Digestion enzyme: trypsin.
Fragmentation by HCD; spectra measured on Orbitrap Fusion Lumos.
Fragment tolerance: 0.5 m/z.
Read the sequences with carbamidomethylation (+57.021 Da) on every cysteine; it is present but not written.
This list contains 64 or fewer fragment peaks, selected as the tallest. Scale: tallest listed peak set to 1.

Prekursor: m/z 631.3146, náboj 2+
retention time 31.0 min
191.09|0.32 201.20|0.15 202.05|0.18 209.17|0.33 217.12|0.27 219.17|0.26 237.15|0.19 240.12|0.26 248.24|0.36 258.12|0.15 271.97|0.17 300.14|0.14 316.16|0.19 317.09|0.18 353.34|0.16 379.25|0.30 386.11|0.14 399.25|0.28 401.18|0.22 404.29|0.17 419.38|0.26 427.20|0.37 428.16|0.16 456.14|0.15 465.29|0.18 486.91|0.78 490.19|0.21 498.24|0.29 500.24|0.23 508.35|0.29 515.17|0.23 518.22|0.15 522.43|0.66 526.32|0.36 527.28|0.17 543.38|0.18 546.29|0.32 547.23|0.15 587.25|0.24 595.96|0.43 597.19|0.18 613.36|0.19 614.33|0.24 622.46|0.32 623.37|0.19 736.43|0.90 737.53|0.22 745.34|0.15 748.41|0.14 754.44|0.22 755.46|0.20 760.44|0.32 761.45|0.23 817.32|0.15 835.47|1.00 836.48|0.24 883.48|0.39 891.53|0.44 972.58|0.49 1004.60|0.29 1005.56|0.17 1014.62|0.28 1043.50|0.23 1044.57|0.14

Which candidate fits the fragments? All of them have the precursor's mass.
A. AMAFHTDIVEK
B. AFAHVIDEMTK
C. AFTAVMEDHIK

AFAHVIDEMTK, option B.

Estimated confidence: very high
Labelled peaks:
y7 835.47
y6 736.43
y8(2+) 486.91
y9(2+) 522.43
y8 972.58
y10(2+) 595.96
b8 883.48
b4 427.20
y2 248.24
b5 526.32
precursor-H2O(2+) 622.46
a2 191.09
y3 379.25
y4 508.35
b9 1014.62
a4 399.25
b2 219.17
y7 isotope 836.48
y9 1043.50
b7 754.44
y6 isotope 737.53
y5 623.37
b5 isotope 527.28
b2-H2O 201.20
y9 isotope 1044.57